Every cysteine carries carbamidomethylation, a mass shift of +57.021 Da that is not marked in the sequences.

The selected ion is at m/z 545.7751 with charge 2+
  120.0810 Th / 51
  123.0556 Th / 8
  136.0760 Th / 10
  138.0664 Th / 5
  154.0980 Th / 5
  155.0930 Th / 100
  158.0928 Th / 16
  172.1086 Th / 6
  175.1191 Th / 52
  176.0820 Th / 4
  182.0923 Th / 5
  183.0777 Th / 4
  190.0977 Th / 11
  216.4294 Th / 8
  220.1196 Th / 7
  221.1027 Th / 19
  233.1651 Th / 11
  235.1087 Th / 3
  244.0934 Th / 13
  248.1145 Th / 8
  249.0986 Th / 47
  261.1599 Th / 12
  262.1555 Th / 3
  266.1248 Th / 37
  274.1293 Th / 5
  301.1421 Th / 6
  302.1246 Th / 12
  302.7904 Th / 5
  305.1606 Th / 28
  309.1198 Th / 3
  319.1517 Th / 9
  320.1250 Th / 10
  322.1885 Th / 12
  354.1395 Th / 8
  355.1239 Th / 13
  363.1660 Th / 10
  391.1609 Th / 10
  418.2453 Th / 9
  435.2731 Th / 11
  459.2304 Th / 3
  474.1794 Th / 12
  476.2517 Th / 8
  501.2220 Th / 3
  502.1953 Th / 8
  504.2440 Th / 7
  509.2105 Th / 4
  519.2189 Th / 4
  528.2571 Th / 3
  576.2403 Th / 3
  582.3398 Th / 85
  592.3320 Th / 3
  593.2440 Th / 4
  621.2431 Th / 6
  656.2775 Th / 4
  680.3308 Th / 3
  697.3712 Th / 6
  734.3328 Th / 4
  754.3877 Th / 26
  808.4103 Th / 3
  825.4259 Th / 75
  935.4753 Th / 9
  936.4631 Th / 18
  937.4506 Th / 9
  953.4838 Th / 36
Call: HQAGDFLFR - 0.99
PTMs: none; Chemical formula: C50H71N15O13; Theoretical neutral mass: 1089.5356 Da; Share of listed intensity explained: 64%; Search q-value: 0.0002; From protein: Outer membrane protein W (ompW, B4EWI0); Residues: 22-30; Protein's organism: Proteus mirabilis; Specificity: one end was not made by the enzyme
Matched peaks:
  120.0810 Th / 51 imm. F
  123.0556 Th / 8 ?
  136.0760 Th / 10 ?
  138.0664 Th / 5 ?
  154.0980 Th / 5 ?
  155.0930 Th / 100 ?
  158.0928 Th / 16 y_1-NH3
  172.1086 Th / 6 ?
  175.1191 Th / 52 y_1
  176.0820 Th / 4 ?
  182.0923 Th / 5 ?
  183.0777 Th / 4 ?
  190.0977 Th / 11 ?
  216.4294 Th / 8 ?
  220.1196 Th / 7 ?
  221.1027 Th / 19 ?
  233.1651 Th / 11 FL-CO internal
  235.1087 Th / 3 ?
  244.0934 Th / 13 AGD internal
  248.1145 Th / 8 b_2-H2O
  249.0986 Th / 47 b_2-NH3
  261.1599 Th / 12 FL internal
  262.1555 Th / 3 ?
  266.1248 Th / 37 b_2
  274.1293 Th / 5 ?
  301.1421 Th / 6 ?
  302.1246 Th / 12 ?
  302.7904 Th / 5 ?
  305.1606 Th / 28 y_2-NH3
  309.1198 Th / 3 ?
  319.1517 Th / 9 b_3-H2O
  320.1250 Th / 10 GDF internal
  322.1885 Th / 12 y_2
  354.1395 Th / 8 ?
  355.1239 Th / 13 ?
  363.1660 Th / 10 ?
  391.1609 Th / 10 AGDF internal
  418.2453 Th / 9 y_3-NH3
  435.2731 Th / 11 y_3
  459.2304 Th / 3 ?
  474.1794 Th / 12 ?
  476.2517 Th / 8 ?
  501.2220 Th / 3 ?
  502.1953 Th / 8 ?
  504.2440 Th / 7 ?
  509.2105 Th / 4 b_5
  519.2189 Th / 4 ?
  528.2571 Th / 3 ?
  576.2403 Th / 3 ?
  582.3398 Th / 85 y_4
  592.3320 Th / 3 ?
  593.2440 Th / 4 ?
  621.2431 Th / 6 ?
  656.2775 Th / 4 b_6
  680.3308 Th / 3 ?
  697.3712 Th / 6 y_5
  734.3328 Th / 4 ?
  754.3877 Th / 26 y_6
  808.4103 Th / 3 ?
  825.4259 Th / 75 y_7
  935.4753 Th / 9 y_8-H2O
  936.4631 Th / 18 y_8-NH3
  937.4506 Th / 9 ?
  953.4838 Th / 36 y_8

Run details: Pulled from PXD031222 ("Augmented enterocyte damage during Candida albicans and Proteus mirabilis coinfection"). Organisms in this study: Candida albicans and Proteus mirabilis HI4320. Recorded for this sample: strain: HI4320; medium: KBM cell culture medium; treatment: none (unconditioned medium); time: 5 h. The enzyme used for digestion was trypsin. Instrument for these spectra: Q Exactive HF.